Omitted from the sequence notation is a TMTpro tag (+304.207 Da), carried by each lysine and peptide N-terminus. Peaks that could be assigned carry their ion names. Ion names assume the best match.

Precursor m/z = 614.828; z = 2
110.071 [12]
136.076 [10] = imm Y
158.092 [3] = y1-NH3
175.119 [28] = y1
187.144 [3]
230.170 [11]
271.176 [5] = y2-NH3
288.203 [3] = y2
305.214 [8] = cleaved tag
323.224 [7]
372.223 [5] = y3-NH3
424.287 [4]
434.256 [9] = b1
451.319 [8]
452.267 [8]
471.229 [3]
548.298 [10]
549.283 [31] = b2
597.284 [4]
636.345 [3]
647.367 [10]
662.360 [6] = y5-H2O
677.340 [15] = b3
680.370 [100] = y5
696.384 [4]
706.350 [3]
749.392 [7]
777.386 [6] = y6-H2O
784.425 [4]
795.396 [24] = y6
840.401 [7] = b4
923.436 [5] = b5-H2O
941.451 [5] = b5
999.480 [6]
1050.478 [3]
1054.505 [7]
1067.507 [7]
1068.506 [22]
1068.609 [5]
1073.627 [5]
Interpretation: EN(deam)QYTLR
Estimated confidence: very strong
Modified residues: deamidation on N2 | Calculated monoisotopic mass: 1227.6420 Da | Share of listed intensity explained: 63% | From protein: Laminin subunit alpha-4 (Lama4, P97927) | Location: 322-328

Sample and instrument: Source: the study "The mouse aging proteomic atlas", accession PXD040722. organism=Mus musculus. The sample: strain: C57BL/6J; genotype: wild type; mixed in run: ages 6, 15, 24 and 30 months. Cleavage enzyme: trypsin. MS used: Orbitrap Fusion Lumos.